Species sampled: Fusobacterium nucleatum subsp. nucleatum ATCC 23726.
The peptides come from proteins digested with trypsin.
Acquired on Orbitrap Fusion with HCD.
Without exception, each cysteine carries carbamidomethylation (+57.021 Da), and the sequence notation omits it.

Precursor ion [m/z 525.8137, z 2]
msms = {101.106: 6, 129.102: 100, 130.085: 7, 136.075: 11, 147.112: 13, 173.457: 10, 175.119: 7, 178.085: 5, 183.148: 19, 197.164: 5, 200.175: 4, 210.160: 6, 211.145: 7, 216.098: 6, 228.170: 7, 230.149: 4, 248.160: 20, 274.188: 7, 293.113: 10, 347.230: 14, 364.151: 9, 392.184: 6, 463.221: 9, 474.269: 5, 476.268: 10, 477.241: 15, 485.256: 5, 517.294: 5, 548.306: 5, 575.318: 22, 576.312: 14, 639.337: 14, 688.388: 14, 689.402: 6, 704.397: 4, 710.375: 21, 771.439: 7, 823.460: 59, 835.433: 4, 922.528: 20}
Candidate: KVLAYEVTK (0.99)
Backbone bonds with an ion: 8 of 8 | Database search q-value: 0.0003 | Protein match: Tyrosine--tRNA ligase (tyrS, Q8RH57) | Position in protein: 296-304 | Taxon: Fusobacterium nucleatum | Precursor neutral mass: 1049.613 Da
Peak labels: y1-H2O+ at 129.102; y7+ at 823.460; y6+ at 710.375; y2+ at 248.160; y8+ at 922.528; y5+ at 639.337; y3+ at 347.230; y1+ at 147.112; Imm-Y at 136.075; int. YE at 293.113; y4+ at 476.268; int. AYE at 364.151; int. AYEV at 463.221; y1-NH3+ at 130.085; b2-NH3+ at 211.145; b2+ at 228.170; a1+ at 101.106; int. YEV at 392.184; b2-H2O+ at 210.160; precursor-NH3++ at 517.294; y2-H2O+ at 230.149; b6+ at 704.397; a2+ at 200.175